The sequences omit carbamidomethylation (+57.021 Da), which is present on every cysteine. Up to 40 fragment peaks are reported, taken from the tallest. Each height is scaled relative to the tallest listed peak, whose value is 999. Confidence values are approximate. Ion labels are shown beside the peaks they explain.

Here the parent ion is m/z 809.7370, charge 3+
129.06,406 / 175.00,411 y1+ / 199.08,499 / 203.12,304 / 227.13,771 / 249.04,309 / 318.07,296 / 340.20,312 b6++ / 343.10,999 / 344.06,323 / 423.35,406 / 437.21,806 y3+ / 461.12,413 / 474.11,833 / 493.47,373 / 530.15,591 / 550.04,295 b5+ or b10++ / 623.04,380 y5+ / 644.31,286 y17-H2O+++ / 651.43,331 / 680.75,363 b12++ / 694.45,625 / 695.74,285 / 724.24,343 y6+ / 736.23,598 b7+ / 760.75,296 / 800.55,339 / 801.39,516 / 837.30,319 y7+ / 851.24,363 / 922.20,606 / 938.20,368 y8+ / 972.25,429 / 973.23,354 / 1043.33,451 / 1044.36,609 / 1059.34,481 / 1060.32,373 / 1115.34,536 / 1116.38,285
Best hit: VLHEAEGHIITCETITGEVYR
Conf.: 99%
Mods: only the fixed ones
Elemental formula: C105H167N29O35S
Calculated mass: 2426.1900 Da
Share of listed intensity explained: 25%
Bonds covered: 9 of 20
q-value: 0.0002
Protein's organism: Drosophila melanogaster

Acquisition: The study covers Drosophila melanogaster and Homo sapiens. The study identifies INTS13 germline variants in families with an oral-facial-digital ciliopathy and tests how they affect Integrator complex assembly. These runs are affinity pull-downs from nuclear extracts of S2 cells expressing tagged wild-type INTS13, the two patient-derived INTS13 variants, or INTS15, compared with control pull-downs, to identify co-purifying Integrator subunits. Conditions of this sample: strain: S2. Proteins were proteolysed with trypsin. The instrument in this experiment was Orbitrap Fusion. The fragment scans are low resolution (about ±0.5 m/z).